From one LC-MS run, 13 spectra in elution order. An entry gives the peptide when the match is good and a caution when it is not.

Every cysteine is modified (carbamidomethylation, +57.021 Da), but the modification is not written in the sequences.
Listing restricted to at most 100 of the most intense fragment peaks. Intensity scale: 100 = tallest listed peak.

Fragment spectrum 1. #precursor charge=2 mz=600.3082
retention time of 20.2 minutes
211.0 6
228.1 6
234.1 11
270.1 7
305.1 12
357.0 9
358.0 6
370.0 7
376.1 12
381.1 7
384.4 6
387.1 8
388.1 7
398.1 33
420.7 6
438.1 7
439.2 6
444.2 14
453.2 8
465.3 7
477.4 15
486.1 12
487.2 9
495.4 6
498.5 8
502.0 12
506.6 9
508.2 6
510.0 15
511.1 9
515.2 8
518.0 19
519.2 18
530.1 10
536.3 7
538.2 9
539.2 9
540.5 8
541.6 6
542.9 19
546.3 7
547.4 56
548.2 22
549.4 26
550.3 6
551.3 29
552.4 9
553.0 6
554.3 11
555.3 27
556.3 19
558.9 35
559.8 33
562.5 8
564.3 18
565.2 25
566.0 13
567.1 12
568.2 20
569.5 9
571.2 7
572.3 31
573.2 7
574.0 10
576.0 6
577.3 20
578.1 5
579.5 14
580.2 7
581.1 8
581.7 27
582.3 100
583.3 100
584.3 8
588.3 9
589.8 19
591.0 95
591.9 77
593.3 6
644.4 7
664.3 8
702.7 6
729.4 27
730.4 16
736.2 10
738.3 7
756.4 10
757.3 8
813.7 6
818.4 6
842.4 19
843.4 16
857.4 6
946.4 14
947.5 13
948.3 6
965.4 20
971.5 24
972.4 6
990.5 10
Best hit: NLELHSAAESK isolated at M+1
Estimated confidence: secure, 99%
Peak annotations: 211.0 (b2-17); 228.1 (b2); 234.1 (y2); 453.2 (b4-17); 542.9 (y10^2+); 591.0 (prec-18^2+); 729.4 (y7); 730.4 (y7 M+1); 818.4 (b8-18); 842.4 (y8); 965.4 (b9); 971.5 (y9); 972.4 (y9 M+1)

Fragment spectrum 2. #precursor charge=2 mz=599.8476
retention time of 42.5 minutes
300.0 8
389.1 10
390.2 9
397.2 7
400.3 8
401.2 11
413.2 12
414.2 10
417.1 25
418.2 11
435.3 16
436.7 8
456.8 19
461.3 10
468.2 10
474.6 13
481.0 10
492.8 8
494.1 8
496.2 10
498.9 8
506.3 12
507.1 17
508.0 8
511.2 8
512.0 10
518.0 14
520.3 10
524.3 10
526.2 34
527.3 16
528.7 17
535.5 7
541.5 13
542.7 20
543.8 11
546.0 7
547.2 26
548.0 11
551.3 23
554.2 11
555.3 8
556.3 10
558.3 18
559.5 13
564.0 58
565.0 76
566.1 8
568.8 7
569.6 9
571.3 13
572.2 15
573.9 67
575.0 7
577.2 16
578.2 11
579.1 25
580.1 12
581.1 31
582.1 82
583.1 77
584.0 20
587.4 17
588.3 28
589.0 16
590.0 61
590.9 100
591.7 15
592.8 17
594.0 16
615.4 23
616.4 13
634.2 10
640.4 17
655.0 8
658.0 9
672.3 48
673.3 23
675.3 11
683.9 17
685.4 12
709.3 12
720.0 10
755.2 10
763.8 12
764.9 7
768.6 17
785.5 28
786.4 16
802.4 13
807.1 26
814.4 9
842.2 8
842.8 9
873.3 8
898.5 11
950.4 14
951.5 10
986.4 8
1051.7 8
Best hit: GEIIIGGPNVTK isolated at M+1
Estimated confidence: secure, 99%
Peak annotations: 300.0 (b3); 413.2 (b4); 461.3 (y4); 526.2 (b5); 527.3 (b5 M+1); 558.3 (y5); 590.0 (prec-18^2+); 615.4 (y6); 640.4 (b7); 672.3 (y7); 673.3 (y7 M+1); 785.5 (y8); 786.4 (y8 M+1); 898.5 (y9); 950.4 (b10); 951.5 (b10 M+1)

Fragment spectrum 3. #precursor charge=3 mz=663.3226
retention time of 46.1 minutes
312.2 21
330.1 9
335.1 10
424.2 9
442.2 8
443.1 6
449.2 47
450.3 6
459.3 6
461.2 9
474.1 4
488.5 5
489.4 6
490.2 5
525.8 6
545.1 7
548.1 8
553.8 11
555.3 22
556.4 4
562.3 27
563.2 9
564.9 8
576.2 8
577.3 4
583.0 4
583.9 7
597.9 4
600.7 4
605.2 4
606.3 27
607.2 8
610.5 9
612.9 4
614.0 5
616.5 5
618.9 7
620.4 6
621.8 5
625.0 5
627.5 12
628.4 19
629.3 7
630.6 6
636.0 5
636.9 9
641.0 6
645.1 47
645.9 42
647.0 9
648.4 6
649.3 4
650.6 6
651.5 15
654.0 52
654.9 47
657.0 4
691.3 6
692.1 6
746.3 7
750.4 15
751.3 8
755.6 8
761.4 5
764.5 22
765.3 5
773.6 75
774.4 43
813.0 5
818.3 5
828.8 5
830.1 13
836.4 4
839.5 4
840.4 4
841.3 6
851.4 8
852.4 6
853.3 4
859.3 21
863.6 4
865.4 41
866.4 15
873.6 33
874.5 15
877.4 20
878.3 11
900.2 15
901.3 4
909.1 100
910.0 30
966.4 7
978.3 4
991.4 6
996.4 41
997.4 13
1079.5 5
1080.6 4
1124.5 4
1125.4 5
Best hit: AVASLPDSHTADDTFQGVR isolated at M+1
Estimated confidence: secure, 99%
Peak annotations: 424.2 (b5-18); 459.3 (y4); 553.8 (y15^3+); 555.3 (y10^2+); 606.3 (y5); 607.2 (y5 M+1); 773.6 (y14^2+); 830.1 (y15^2+); 873.6 (y16^2+); 909.1 (y17^2+)

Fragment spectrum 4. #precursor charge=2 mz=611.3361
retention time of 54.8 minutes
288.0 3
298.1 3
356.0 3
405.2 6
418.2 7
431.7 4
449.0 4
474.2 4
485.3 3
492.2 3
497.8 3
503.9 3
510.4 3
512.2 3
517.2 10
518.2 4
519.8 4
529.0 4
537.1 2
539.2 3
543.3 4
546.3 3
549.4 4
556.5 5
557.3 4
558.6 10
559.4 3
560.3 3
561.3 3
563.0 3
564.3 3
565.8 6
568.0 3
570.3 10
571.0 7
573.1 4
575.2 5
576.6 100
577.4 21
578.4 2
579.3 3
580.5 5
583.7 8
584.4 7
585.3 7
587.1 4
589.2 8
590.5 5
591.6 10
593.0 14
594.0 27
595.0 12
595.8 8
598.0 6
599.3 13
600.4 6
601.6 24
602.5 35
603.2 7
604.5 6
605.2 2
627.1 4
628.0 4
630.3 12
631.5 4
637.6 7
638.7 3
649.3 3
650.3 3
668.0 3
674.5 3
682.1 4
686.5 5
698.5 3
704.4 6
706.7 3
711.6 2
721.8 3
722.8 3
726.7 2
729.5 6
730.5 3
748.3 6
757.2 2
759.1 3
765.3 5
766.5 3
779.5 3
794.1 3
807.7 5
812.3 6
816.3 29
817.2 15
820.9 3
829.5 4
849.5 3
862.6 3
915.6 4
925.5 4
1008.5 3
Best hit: FSAVSVLVQDR isolated at M+1
Estimated confidence: secure, 99%
Peak annotations: 405.2 (b4); 418.2 (y3); 474.2 (b5-18); 492.2 (b5); 517.2 (y4); 518.2 (y4 M+1); 601.6 (prec-18^2+); 630.3 (y5); 631.5 (y5 M+1); 704.4 (b7); 816.3 (y7); 817.2 (y7 M+1); 915.6 (y8)

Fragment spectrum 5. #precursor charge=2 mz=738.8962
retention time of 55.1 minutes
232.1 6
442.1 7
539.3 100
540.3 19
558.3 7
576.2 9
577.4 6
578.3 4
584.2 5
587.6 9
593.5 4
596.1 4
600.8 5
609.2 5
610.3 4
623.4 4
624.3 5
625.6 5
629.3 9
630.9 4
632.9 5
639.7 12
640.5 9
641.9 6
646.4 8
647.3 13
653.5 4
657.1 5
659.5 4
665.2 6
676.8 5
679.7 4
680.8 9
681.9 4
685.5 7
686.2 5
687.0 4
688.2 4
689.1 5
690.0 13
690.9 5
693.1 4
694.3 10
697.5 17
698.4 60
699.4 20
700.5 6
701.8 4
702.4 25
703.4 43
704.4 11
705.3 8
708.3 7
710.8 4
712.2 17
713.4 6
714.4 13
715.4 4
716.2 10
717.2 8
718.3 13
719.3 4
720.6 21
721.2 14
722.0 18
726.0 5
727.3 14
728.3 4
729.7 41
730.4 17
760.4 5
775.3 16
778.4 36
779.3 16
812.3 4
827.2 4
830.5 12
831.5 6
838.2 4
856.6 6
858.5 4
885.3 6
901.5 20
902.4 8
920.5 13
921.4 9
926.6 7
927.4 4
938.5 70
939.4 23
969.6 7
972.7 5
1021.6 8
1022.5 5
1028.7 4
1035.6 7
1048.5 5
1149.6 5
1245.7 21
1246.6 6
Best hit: VVETFAQYPPLGR
Estimated confidence: secure, 99%
Peak annotations: 232.1 (y2); 539.3 (y5); 540.3 (y5 M+1); 558.3 (b5-18); 576.2 (b5); 629.3 (b6-18); 647.3 (b6); 702.4 (y6); 729.7 (prec-18^2+); 775.3 (b7); 830.5 (y7); 831.5 (y7 M+1); 901.5 (y8); 902.4 (y8 M+1); 920.5 (b8-18); 938.5 (b8); 939.4 (b8 M+1); 1035.6 (b9); 1048.5 (y9); 1149.6 (y10); 1245.7 (b11); 1246.6 (b11 M+1)

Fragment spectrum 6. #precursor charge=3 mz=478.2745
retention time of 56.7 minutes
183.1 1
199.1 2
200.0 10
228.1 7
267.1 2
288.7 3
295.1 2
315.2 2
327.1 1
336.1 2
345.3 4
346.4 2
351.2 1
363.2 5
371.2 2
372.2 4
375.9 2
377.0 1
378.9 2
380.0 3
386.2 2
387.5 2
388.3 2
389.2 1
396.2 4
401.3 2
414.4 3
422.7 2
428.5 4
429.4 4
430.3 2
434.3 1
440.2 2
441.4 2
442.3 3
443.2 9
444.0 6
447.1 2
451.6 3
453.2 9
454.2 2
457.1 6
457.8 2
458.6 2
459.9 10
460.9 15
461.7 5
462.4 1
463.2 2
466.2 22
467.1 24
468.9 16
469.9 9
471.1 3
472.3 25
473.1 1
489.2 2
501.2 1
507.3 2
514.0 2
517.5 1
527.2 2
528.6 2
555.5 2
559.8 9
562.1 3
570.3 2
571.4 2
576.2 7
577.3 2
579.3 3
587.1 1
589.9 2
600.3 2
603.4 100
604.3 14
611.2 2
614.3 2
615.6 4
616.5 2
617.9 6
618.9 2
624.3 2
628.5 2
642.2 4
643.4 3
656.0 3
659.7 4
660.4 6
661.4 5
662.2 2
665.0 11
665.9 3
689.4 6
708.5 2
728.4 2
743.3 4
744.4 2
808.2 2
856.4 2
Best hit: IATLQSEITSLQK isolated at M+1
Estimated confidence: secure, 98%
Peak annotations: 200.0 (b4^2+); 388.3 (y3); 453.2 (y8^2+); 472.3 (prec-18^3+); 527.2 (b5); 576.2 (y5); 577.3 (y5 M+1); 689.4 (y6); 743.3 (b7); 744.4 (b7 M+1)

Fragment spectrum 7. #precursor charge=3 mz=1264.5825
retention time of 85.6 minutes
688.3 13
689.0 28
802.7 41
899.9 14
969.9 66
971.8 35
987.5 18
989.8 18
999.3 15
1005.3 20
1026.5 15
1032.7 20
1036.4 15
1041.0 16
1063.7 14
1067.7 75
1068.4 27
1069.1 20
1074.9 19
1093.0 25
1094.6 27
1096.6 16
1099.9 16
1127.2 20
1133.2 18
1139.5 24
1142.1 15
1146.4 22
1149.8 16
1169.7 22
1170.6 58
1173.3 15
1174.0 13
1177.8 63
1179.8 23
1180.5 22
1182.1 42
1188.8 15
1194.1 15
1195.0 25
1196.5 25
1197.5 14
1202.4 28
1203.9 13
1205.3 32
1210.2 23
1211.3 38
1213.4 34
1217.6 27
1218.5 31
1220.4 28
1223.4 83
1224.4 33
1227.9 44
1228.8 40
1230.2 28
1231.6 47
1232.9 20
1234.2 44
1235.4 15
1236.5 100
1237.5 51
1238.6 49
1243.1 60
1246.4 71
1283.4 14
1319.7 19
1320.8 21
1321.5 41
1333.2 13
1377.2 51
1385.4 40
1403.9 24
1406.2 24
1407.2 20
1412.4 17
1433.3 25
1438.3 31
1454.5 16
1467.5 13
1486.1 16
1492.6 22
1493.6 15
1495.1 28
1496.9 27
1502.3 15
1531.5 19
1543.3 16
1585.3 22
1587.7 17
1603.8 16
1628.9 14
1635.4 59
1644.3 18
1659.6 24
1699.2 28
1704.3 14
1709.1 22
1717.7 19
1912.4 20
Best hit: FTEQNGMTIQWTGYPVGYN[Deamidated]PMGSSEDYIINHLK
Estimated confidence: outside chance, 35%
Other contenders: FTEQN[Deamidated]GMTIQWTGYPVGYNPMGSSEDYIINHLK [outside chance, 30%]; FTEQNGMTIQWTGYPVGYNPMGSSEDYIIN[Deamidated]HLK [outside chance, 10%]; another sequence or form [outside chance, 25%]
Peak annotations (best match): 969.9 (y17^2+); 1068.4 (y19^2+); 1149.8 (y20^2+); 1182.1 (y31^3+); 1231.6 (y10); 1321.5 (y23^2+); 1492.6 (y26^2+); 1603.8 (y14)

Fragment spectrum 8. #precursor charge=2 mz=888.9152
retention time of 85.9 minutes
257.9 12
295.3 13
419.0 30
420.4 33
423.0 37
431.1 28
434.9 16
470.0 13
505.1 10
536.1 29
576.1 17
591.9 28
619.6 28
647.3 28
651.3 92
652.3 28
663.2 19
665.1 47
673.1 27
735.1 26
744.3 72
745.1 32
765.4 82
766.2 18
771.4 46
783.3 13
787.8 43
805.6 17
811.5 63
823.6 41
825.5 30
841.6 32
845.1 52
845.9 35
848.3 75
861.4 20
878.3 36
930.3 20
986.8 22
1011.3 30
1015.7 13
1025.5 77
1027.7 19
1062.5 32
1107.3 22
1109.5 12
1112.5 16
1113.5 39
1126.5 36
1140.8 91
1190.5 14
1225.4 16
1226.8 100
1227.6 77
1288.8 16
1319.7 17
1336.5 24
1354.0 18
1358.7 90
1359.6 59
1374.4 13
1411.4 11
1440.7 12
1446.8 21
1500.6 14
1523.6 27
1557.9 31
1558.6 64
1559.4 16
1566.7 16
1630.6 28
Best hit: AMSIM[Oxidation]N[Deamidated]SFINDIFEK
Estimated confidence: favoured, 75%
Other contenders: AM[Oxidation]SIMN[Deamidated]SFINDIFEK [outside chance, 25%]
Peak annotations (best match): 423.0 (y3); 536.1 (y4); 647.3 (b6-18); 651.3 (y5); 652.3 (y5 M+1); 665.1 (b6); 735.1 (b7-17); 744.3 (y12^2+); 765.4 (y6); 787.8 (y13^2+); 861.4 (y7-17); 878.3 (y7); 1025.5 (y8); 1109.5 (b10-17); 1112.5 (y9); 1126.5 (b10); 1336.5 (b12-18); 1374.4 (y11); 1630.6 (b14)

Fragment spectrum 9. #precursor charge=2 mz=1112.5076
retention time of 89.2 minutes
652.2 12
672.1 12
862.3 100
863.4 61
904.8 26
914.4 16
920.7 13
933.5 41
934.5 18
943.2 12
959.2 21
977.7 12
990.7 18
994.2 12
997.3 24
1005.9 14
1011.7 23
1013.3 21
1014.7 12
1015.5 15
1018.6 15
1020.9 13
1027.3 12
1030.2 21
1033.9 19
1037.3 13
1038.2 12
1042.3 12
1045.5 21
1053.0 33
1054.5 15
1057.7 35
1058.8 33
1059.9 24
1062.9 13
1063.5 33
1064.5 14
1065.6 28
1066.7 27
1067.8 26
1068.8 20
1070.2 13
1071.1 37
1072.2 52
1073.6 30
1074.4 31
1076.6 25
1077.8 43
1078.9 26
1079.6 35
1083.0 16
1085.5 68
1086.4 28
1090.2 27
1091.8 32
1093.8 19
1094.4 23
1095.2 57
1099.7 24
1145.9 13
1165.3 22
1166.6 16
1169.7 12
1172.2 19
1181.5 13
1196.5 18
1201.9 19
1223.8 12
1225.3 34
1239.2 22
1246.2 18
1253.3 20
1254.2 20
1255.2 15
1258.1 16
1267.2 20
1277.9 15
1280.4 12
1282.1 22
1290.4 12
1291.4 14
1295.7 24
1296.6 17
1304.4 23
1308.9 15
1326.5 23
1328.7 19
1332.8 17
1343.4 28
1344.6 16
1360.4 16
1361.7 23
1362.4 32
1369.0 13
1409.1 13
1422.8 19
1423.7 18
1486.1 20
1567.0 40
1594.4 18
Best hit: no reliable match

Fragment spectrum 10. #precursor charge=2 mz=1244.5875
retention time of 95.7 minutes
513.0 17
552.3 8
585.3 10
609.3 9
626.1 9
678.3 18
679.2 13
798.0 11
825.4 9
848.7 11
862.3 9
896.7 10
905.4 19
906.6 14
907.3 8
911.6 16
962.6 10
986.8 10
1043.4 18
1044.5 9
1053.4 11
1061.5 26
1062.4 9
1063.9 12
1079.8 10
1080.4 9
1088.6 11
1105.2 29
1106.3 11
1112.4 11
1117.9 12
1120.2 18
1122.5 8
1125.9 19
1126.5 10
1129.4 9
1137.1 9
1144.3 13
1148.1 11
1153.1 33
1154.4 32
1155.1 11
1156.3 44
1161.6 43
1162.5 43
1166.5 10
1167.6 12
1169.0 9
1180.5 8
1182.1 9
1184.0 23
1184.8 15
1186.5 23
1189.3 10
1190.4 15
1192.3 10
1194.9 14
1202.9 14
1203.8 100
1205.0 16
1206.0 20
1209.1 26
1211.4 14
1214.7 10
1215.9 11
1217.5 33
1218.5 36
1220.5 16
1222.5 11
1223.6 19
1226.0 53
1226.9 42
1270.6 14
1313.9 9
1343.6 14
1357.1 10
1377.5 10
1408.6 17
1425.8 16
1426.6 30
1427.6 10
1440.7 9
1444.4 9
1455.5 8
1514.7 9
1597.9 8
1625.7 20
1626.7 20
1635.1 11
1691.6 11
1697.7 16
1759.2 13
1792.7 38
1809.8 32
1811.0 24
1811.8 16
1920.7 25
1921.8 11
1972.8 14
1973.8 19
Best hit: AVANVIGATNDEDGVAQAIYDYAF isolated at M+1
Estimated confidence: probable, 90%
Peak annotations: 678.3 (y5); 862.3 (y7); 911.6 (b10); 1061.5 (y9); 1062.4 (y9 M+1); 1217.5 (y11); 1270.6 (b13); 1408.6 (b15-18); 1426.6 (b15); 1427.6 (b15 M+1); 1625.7 (b17); 1626.7 (b17 M+1); 1809.8 (b19); 1811.0 (b19 M+1); 1972.8 (b20); 1973.8 (b20 M+1)

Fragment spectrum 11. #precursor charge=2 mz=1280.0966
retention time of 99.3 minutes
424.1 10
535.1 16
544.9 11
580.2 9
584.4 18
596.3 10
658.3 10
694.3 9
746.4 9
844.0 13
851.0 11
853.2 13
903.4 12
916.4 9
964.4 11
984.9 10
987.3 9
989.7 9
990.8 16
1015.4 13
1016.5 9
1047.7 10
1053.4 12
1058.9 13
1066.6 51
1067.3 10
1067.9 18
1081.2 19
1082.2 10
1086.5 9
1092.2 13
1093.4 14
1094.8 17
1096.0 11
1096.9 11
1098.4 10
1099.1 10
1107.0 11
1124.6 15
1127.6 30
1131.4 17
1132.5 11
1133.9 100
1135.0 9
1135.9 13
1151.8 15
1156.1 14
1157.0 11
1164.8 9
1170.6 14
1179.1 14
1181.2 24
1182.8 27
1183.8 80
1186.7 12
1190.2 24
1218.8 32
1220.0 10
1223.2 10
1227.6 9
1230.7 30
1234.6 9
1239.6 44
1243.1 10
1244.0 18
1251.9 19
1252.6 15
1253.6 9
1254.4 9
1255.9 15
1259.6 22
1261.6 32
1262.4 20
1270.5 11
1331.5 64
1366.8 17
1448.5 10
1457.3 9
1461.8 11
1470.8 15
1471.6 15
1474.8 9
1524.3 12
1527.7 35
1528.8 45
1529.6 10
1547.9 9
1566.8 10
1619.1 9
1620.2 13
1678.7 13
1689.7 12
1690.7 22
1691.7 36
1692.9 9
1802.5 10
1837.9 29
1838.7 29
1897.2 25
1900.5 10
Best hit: YNEQSVFYGPFEGTFLEDFIR isolated at M+1
Estimated confidence: uncertain, 55%
Other contenders: HTMNQRLEQLQSENQETESTR [outside chance, 10%]; another sequence or form [outside chance, 35%]
Peak annotations (best match): 535.1 (b4); 1270.5 (prec-18^2+); 1470.8 (y12); 1471.6 (y12 M+1); 1527.7 (y13); 1690.7 (y14); 1837.9 (y15); 1838.7 (y15 M+1)

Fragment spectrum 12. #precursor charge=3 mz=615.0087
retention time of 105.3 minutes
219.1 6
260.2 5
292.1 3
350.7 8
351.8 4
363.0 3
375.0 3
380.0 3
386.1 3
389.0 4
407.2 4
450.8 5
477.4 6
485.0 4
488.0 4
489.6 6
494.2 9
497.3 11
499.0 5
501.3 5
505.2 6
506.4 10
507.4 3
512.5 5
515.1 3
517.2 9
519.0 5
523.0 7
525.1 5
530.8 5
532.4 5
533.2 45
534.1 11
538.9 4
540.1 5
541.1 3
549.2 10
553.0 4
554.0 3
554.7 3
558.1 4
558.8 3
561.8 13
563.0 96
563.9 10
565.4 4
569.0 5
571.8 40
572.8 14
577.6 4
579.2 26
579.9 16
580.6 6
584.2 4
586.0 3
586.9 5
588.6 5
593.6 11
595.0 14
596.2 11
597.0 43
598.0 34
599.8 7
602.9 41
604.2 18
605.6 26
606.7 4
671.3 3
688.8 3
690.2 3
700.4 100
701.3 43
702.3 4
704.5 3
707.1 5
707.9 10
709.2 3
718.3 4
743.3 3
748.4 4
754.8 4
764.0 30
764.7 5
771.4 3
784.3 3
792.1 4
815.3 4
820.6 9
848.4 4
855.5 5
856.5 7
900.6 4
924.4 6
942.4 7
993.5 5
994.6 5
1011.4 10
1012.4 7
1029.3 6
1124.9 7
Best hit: DSLLELALSSLPEDVLK isolated at M+1
Estimated confidence: secure, 99%
Peak annotations: 260.2 (y2); 350.7 (y6^2+); 494.2 (y9^2+); 506.4 (b10-18^2+); 563.0 (b11-18^2+); 571.8 (b11^2+); 671.3 (b6); 700.4 (y6); 701.3 (y6 M+1); 764.0 (y14^2+); 820.6 (y15^2+); 855.5 (b8); 900.6 (y8); 942.4 (b9)

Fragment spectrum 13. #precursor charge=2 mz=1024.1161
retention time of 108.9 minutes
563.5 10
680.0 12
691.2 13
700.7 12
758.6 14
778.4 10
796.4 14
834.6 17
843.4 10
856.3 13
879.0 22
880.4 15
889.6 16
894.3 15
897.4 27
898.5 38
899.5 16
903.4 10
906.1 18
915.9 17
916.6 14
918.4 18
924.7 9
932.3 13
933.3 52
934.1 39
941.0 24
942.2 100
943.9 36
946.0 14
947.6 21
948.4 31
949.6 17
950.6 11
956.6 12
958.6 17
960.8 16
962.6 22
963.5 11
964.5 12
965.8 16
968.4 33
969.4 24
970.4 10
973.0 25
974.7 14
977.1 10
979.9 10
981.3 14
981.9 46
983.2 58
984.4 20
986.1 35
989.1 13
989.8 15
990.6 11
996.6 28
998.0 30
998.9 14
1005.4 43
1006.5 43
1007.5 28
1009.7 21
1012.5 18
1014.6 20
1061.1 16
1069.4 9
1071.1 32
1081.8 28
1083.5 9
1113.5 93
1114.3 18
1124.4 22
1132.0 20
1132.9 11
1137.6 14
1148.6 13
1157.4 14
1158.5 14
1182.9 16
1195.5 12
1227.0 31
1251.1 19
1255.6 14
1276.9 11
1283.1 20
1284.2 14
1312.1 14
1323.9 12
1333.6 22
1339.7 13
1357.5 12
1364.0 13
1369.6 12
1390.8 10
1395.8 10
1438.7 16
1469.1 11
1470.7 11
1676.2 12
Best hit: not identified

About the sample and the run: Proteolysis: trypsin. The technique used to fragment the peptides was CID. MS2 resolution: low (0.5 m/z tolerance).